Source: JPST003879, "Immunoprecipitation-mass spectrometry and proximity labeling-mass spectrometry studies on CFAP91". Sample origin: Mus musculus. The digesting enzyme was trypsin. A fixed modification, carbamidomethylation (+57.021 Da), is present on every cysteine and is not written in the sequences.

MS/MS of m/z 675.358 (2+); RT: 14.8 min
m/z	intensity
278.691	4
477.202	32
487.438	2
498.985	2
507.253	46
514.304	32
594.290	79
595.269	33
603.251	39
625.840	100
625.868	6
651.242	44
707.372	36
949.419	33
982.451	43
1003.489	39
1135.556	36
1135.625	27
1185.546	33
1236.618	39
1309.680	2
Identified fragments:
507.253 → y4
594.290 → y5 +S
707.372 → y6 +I
1135.556 → y10
1236.618 → y11 +T
1003.489 → b9
Assignment: LTNSLNISCLSK
Est. probability: 99%
Mods: only the fixed ones | Formula: C56H100N16O20S | Calculated monoisotopic mass: 1348.7021 Da | Taxon: Mus musculus | Residues the ladder does not order: N3-N6, L10-K12